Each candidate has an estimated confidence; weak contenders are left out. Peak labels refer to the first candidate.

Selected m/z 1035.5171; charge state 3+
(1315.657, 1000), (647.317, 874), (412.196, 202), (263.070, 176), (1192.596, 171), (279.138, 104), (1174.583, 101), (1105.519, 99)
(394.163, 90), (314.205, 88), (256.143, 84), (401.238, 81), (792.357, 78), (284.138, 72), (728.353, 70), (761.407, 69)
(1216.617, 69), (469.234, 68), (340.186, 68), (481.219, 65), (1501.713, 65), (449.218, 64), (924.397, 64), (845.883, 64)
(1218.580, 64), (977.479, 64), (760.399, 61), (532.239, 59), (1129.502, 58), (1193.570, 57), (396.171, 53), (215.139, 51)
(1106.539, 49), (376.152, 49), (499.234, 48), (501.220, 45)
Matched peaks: 256.143: internal PW-CO; 284.138: internal PW; 314.205: b3; 340.186: internal PLE; 401.238: b4; 412.196: internal PWQ; 449.218: y3; 532.239: internal PGFTE; 647.317: y5; 760.399: y6; 1105.519: y9; 1174.583: b11-H2O; 1192.596: b11; 1193.570: y20-NH3^2; 1315.657: y11
Match: TVISPGFTEIM[+15.9949]PWQSVPLEESLPTC[+71.0371]QK
Probability: 25%
Alternatives: TVISP[+15.9949]GFTEIMPWQSVPLEESLPTC[+71.0371]QK, probability 10%
These differ only in where the modification sits.
Precursor neutral mass: 3103.529 Da

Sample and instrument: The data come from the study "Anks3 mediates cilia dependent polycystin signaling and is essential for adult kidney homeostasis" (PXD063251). Taxon: Mus musculus. The sample: strain: Pkd1 flox/flox; Pax8rtTA; TetOCre; material: primary kidney cell culture; extract: anti-Anks3 immunoprecipitate, 75 kDa gel band. Digested with trypsin. Analysis was carried out on Q Exactive Plus.